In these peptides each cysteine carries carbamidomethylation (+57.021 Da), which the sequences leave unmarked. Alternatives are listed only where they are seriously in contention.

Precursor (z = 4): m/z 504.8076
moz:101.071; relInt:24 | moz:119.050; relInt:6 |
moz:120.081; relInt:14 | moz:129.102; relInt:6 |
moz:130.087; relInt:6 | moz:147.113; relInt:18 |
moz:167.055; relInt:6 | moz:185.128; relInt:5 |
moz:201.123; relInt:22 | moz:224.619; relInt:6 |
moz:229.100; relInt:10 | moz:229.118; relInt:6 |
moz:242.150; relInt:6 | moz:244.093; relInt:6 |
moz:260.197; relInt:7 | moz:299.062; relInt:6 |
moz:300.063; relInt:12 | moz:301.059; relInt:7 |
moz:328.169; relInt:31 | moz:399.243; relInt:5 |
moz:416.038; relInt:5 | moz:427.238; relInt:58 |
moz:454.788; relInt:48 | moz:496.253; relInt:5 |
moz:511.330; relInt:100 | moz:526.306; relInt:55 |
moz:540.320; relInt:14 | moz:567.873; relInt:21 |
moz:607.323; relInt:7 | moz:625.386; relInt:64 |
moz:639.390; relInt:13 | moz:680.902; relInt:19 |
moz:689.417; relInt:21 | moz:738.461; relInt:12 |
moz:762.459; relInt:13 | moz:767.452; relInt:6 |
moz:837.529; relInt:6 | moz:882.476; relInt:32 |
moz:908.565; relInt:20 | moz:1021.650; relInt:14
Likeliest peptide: VPMVVLQDILAVRPPQIK, 0.95
Mods: none
Molecular formula: C93H162N24O23S
Theoretical neutral mass: 2015.1965 Da
Intensity explained: 88%
Bond coverage: 12 of 17
Source protein: Chromatin assembly factor 1 subunit A (CHAF1A, Q13111)
Protein's organism: Homo sapiens
Precursor neutral mass: 2015.201 Da
Residues the ladder does not order: V1-M3, R13-Q16
Marked peaks: imm. Q = 101.071, y1-H2O = 129.102, y1-NH3 = 130.087, y1 = 147.113, int. LA = 185.128, int. DI-CO = 201.123, int. PM = 229.100, int. DI = 229.118, int. LQ = 242.150, int. QD = 244.093, y2 = 260.197, b3 = 328.169, a4 = 399.243, b4 = 427.238, y8^2 = 454.788, y9^2 = 511.330, b5 = 526.306, int. PMVVL = 540.320, y10^2 = 567.873, y11^2 = 625.386, b6 = 639.390, y12-NH3^2 = 680.902, y12^2 = 689.417, y6 = 738.461, b7 = 767.452, y7 = 837.529, b8 = 882.476, y8 = 908.565, y9 = 1021.650

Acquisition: Sample source (organism): Homo sapiens. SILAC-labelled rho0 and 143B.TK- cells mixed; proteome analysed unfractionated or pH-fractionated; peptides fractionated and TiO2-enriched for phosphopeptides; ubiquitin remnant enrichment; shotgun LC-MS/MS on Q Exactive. The sample: material: cells; strain: 143B.TK- and its rho0 derivative (mixed); method: SILAC labelling, Q Exactive; silac mix: rho0 cells versus parental 143B.TK- cells. The sample was digested using trypsin. The technique used to fragment the peptides was HCD.